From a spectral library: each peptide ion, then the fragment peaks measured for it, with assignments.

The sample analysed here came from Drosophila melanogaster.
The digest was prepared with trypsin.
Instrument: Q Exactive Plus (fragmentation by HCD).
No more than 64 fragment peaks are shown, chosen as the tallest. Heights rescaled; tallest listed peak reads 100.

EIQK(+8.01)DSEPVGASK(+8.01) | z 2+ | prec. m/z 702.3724
97.241 / 4 | 101.072 / 15 imm Q | 102.055 / 2 a1 |
129.066 / 2 int. GA | 129.103 / 3 | 137.104 / 3 |
137.117 / 17 y1-18 | 155.127 / 7 y1 | 175.119 / 4 |
185.128 / 2 | 186.087 / 3 | 197.129 / 5 int. PV |
215.139 / 19 a2 | 224.149 / 3 y2-18 | 225.124 / 7 b2-18 |
242.150 / 2 int. IQ | 242.160 / 19 y2 | 243.134 / 7 b2 |
247.164 / 5 | 248.149 / 10 | 265.175 / 4 int. QK(+8.01) |
313.196 / 4 y3 | 325.187 / 2 int. PVGA | 353.182 / 11 b3-18 |
370.218 / 19 y4 | 371.193 / 8 b3 | 503.239 / 4 |
517.278 / 4 y10^2+ | 566.339 / 31 y6 | 572.303 / 19 y11-18^2+ |
572.743 / 5 | 572.797 / 26 | 581.308 / 17 y11^2+ |
604.319 / 5 b5-18 | 622.330 / 5 b5 | 637.850 / 8 y12^2+ |
651.789 / 3 | 673.343 / 4 | 683.347 / 5 |
684.362 / 6 | 684.860 / 6 | 685.351 / 3 |
691.349 / 2 b6-18 | 692.869 / 9 | 693.368 / 100 p-18^2+ |
694.322 / 4 | 782.415 / 11 y8 | 792.396 / 3 |
802.388 / 2 | 820.393 / 6 b7-18 | 838.404 / 7 b7 |
858.414 / 3 | 864.380 / 2 | 868.425 / 3 |
874.391 / 2 | 879.430 / 3 y9-18 | 896.443 / 2 |
897.441 / 33 y9 | 1016.521 / 3 b9-18 | 1033.551 / 24 y10 |
1144.583 / 7 b11-18 | 1161.609 / 9 y11 | 1162.591 / 7 b11 |
1249.611 / 2 b12
Match confidence: 99%

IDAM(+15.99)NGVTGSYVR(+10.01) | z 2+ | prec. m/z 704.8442
110.072 / 3 | 112.087 / 3 | 129.102 / 7 |
136.076 / 3 imm Y | 137.117 / 5 | 138.055 / 4 |
147.113 / 3 | 157.109 / 3 | 158.092 / 7 |
159.077 / 4 | 159.092 / 15 | 169.097 / 4 |
175.119 / 62 | 176.091 / 8 | 185.127 / 8 y1 |
187.144 / 3 | 201.123 / 5 a2 | 219.080 / 4 |
229.118 / 11 b2 | 240.134 / 4 | 271.176 / 19 |
284.196 / 4 y2 | 288.203 / 4 | 300.155 / 9 b3 |
300.171 / 4 | 311.171 / 3 | 334.106 / 3 int. DAM(+15.99) |
381.156 / 5 | 399.166 / 23 | 417.177 / 20 |
447.190 / 6 b4 | 447.260 / 3 y3 | 457.256 / 20 |
474.284 / 4 | 502.265 / 3 | 512.251 / 6 |
530.260 / 6 | 555.270 / 3 y10^2+ | 558.789 / 3 y11-64^2+ |
575.330 / 57 | 590.785 / 4 y11^2+ | 591.315 / 13 y5 |
601.227 / 6 b6-17 | 642.334 / 4 | 660.346 / 14 |
662.348 / 3 | 665.321 / 3 | 669.340 / 3 |
672.842 / 5 p-64^2+ | 673.834 / 8 | 682.337 / 3 |
686.362 / 100 | 687.353 / 34 | 688.347 / 6 |
691.361 / 3 | 692.361 / 41 y6 | 696.328 / 3 p-17^2+ |
791.430 / 9 y7 | 848.450 / 20 y8 | 894.450 / 3 |
962.494 / 25 y9 | 1109.531 / 4 y10 | 1180.570 / 3 y11 |
1295.598 / 3 y12
Match confidence: 99%

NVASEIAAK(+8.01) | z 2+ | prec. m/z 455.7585
70.066 / 4 | 72.082 / 25 imm V | 74.061 / 2 |
77.488 / 3 | 84.045 / 4 imm E-18 | 84.082 / 3 |
86.097 / 30 imm L/I | 87.056 / 6 a1 | 88.040 / 12 |
90.095 / 46 | 97.239 / 5 | 102.056 / 5 imm E |
108.119 / 8 | 110.072 / 6 | 120.081 / 12 |
127.087 / 3 | 129.103 / 5 | 136.076 / 4 |
137.117 / 69 y1-18 | 141.102 / 6 | 155.127 / 9 y1 |
157.134 / 3 int. IA-28 | 169.097 / 12 | 171.113 / 3 int. VA |
185.128 / 5 int. IA | 186.124 / 100 a2 | 197.129 / 12 |
204.182 / 6 | 214.119 / 28 b2 | 215.139 / 4 |
223.155 / 2 | 226.164 / 5 y2 | 232.177 / 4 |
232.190 / 2 | 250.201 / 6 | 251.150 / 3 |
285.156 / 4 b3 | 288.120 / 3 int. ASE | 297.201 / 8 y3 |
348.258 / 3 | 400.218 / 6 | 401.203 / 3 int. ASEI |
403.729 / 5 | 410.286 / 5 y4 | 438.732 / 7 |
442.216 / 2 | 446.275 / 11 | 447.245 / 2 p-17^2+ |
462.274 / 3 | 471.278 / 5 | 472.241 / 3 |
513.302 / 9 | 527.770 / 3 | 539.329 / 2 y5 |
554.334 / 2 | 563.340 / 7 | 567.801 / 4 |
626.360 / 14 y6 | 659.369 / 2 | 660.371 / 42 |
696.396 / 3 | 697.398 / 55 y7 | 773.455 / 20 |
806.455 / 4
Match confidence: 99%

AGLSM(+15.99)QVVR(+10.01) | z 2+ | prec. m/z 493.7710
70.066 / 4 | 72.082 / 9 imm V | 84.045 / 3 imm Q-17 |
84.082 / 7 | 86.097 / 100 imm L/I | 90.095 / 6 |
97.239 / 3 | 101.072 / 3 a2 | 102.055 / 4 |
110.072 / 11 | 120.081 / 19 | 129.066 / 7 b2 |
129.103 / 10 | 136.076 / 4 | 137.103 / 3 |
137.117 / 13 | 143.118 / 6 int. GL-28 | 147.113 / 4 |
155.127 / 7 | 157.134 / 3 | 171.113 / 3 int. GL |
173.092 / 3 | 175.119 / 3 | 185.128 / 19 y1 |
197.129 / 3 | 201.124 / 5 int. LS | 235.075 / 2 int. SM(+15.99) |
242.150 / 7 b3 | 249.124 / 6 | 257.150 / 3 |
258.145 / 2 int. GLS | 269.170 / 3 | 284.196 / 11 y2 |
311.172 / 2 b4-18 | 324.131 / 2 | 329.182 / 3 b4 |
329.683 / 4 y5^2+ | 341.200 / 3 y6-64^2+ | 373.199 / 14 y6^2+ |
383.265 / 8 y3 | 407.715 / 2 | 420.736 / 4 y7-18^2+ |
429.742 / 8 y7^2+ | 441.219 / 3 | 449.247 / 5 y8-18^2+ |
458.253 / 4 y8^2+ | 461.747 / 2 | 470.210 / 8 |
482.580 / 3 | 484.765 / 7 p-18^2+ | 485.260 / 3 p-17^2+ |
499.736 / 2 | 511.323 / 16 y4 | 549.271 / 5 |
554.300 / 3 | 594.361 / 3 y5-64 | 598.806 / 5 |
658.359 / 12 y5 | 681.393 / 12 y6-64 | 701.339 / 4 |
708.269 / 3 | 745.390 / 37 y6 | 803.357 / 2 |
858.473 / 3 y7
Match confidence: 99%